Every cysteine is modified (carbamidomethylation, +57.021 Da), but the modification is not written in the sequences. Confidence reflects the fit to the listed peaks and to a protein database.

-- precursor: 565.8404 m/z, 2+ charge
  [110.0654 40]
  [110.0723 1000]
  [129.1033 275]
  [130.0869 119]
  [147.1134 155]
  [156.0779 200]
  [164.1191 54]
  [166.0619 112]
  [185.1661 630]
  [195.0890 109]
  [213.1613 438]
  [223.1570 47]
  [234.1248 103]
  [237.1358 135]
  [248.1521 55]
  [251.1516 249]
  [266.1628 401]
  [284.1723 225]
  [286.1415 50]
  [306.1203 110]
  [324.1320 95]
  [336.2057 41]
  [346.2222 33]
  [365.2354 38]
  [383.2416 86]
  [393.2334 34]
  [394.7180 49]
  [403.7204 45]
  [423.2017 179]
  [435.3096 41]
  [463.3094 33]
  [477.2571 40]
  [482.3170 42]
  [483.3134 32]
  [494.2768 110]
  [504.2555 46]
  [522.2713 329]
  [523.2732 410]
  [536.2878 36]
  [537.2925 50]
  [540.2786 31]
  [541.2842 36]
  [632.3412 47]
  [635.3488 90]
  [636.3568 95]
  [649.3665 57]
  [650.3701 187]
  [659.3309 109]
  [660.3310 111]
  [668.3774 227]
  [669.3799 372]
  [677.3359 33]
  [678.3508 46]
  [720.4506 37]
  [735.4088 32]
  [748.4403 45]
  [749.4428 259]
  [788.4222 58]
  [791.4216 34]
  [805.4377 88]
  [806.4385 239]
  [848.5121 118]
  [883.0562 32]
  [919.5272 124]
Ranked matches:
- VLIHGEVVHK (confidence 0.99)
PTMs: none
Elemental formula: C52H87N15O13
Calculated mass: 1129.6608 Da
Precursor mass error: +4.8 ppm
Matched intensity: 53%
Organism: Homo sapiens
Observed mass: 1129.666 Da
Peak labels:
147.11,y1
284.17,y2
383.24,y3
482.32,y4
668.38,y6
805.44,y7
213.16,b2
463.31,b4
649.37,b6
748.44,b7
129.10,y1-H2O
130.09,y1-NH3
266.16,y2-H2O
650.37,y6-H2O
788.42,y7-NH3
185.17,a2
435.31,a4
720.45,a7
286.14,int(GEV)
306.12,int(HGE-H2O)
324.13,int(HGE)
336.21,int(VVH)
423.20,int(HGEV)
110.07,immonium H

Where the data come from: Sample from Homo sapiens. Dissociation method: HCD.